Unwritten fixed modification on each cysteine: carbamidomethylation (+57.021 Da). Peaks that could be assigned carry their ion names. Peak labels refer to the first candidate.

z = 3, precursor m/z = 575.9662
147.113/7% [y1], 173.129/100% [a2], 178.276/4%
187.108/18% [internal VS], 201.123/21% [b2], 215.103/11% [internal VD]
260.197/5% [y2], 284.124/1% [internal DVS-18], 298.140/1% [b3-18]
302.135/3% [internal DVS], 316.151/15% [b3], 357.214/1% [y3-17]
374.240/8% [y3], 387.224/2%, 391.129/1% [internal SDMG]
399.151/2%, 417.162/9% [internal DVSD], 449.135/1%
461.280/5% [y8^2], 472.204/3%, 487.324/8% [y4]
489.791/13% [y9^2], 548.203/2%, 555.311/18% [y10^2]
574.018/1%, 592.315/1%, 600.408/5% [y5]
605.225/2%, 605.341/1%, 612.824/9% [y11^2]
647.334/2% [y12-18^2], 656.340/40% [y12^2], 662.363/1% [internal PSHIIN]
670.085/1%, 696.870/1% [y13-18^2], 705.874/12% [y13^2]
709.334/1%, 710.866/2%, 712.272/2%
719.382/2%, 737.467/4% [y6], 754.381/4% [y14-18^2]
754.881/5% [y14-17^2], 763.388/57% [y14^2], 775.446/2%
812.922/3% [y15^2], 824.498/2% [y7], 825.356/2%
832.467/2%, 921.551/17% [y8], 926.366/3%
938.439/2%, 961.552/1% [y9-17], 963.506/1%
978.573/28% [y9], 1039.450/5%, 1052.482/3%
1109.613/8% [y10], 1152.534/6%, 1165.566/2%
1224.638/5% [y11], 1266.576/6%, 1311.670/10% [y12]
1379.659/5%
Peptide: TVDVSDMGPSHIINIK [confident, 99%]
PTMs: none
Calculated mass: 1724.8767 Da
Mass error: +0.0 ppm
Share of listed intensity explained: 87%
Taxon: Homo sapiens
Observed mass: 1724.877 Da
Order not shown by the fragments: none

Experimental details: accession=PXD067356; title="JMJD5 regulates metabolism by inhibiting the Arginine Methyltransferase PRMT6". Species in the dataset: Homo sapiens and Mus musculus. Conditions of this sample: genotype: JMJD5 wild type. Digestion: trypsin. Instrument = Orbitrap Fusion Lumos; fragmentation = HCD.